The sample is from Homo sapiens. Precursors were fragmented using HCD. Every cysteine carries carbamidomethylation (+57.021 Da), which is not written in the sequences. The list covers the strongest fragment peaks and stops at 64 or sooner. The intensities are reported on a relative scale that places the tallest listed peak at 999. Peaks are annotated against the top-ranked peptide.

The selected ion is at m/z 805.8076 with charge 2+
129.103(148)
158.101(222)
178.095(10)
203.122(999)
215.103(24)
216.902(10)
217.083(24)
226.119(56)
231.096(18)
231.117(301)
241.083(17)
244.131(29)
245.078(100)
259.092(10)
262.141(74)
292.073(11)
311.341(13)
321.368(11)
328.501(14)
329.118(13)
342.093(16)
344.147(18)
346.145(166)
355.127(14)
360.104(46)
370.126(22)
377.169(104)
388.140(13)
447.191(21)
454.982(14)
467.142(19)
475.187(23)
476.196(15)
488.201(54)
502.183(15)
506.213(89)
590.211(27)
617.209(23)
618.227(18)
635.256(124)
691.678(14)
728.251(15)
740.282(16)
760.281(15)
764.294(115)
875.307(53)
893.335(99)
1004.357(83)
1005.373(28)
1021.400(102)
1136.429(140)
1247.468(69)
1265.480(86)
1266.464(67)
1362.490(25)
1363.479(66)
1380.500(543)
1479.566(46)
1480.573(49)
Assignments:
262.141 → y2 +KD
377.169 → y3 +D
506.213 → y4 +E
635.256 → y5 +E
764.294 → y6 +E
893.335 → y7 +E
1021.400 → y8 +Q
1136.429 → y9 +D
1265.480 → y10 +E
1380.500 → y11 +D
1479.566 → y12 +V
740.282 → y12^2
231.117 → b2 +MV
346.145 → b3 +D
475.187 → b4 +E
590.211 → b5 +D
244.131 → y2-H2O
488.201 → y4-H2O
618.227 → y5-NH3
1004.357 → y8-NH3
1247.468 → y10-H2O
1362.490 → y11-H2O
1363.479 → y11-NH3
203.122 → a2
447.191 → a4
215.103 → VD internal
217.083 → DE-CO internal
241.083 → EE-H2O internal
245.078 → DE internal
259.092 → EE internal
342.093 → DED-H2O internal
344.147 → VDE internal
360.104 → DED internal
370.126 → EEE-H2O internal
388.140 → EEE internal
502.183 → EDQE internal
1480.573 → y12 iso1
Assignment: MVDEDQEEEEDKD 0.99
Modifications: none | Formula: C62H95N15O33S | Monoisotopic mass: 1609.5937 Da | Precursor mass error: +4.3 ppm | Bonds covered: 11 of 12 | Protein match: Complexin-4 (CPLX4, Q7Z7G2) | Location: 109-121 | Precursor neutral mass: 1609.601 Da | Residues the ladder does not order: K12-D13